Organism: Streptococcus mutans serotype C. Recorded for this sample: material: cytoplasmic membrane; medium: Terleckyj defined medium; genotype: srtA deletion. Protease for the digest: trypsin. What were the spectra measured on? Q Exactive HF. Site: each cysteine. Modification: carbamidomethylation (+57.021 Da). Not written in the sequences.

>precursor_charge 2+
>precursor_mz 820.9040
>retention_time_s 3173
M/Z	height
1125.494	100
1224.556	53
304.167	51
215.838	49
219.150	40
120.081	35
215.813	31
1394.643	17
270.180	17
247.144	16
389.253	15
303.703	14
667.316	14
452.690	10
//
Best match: FVGLVGSNAEQSYNR (confidence 90%)
Modified residues: none
Precursor error: -1.2 ppm
Explained intensity: 70%
Bond coverage: 5 of 14
From protein: NAD(P)H-dependent oxidoreductase (IGS65_002795, A0AAX1K3Y3)
Residues: 3-17
Fragment annotation: 1125.49: y10; 1224.56: y11; 304.17: b3; 219.15: a2; 120.08: F immonium; 270.18: int VGL; 247.14: b2; 667.32: y5